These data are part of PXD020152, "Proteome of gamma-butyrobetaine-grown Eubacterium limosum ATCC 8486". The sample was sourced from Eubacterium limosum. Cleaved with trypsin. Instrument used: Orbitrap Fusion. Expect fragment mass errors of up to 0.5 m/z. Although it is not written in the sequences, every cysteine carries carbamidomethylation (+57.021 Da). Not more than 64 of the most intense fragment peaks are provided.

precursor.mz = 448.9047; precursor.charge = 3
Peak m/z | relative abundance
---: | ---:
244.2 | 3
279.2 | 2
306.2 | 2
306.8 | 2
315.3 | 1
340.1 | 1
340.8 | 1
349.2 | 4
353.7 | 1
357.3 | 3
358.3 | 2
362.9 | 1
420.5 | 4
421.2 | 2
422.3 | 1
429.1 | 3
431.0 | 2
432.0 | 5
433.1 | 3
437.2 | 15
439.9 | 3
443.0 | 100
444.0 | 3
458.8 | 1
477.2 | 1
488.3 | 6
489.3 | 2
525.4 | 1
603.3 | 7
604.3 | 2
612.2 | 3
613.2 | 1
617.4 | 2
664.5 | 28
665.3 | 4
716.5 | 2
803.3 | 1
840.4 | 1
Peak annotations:
244.2: y2
357.3: y3
443.0: parent-H2O^3+
488.3: y4
489.3: y4 isotope
603.3: y5
604.3: y5 isotope
612.2: b5-NH3
613.2: b5-NH3 isotope
Sequence: QYHLSLDMLPK (99%)
Elemental formula: C61H97N15O17S
Calculated mass: 1343.6908 Da
Precursor error: +1.1 ppm
Intensity explained: 56%
Bond coverage: 4 of 10
Neutral mass: 1343.692 Da
Order not fixed by the main ion series: Q1-L6, P10-K11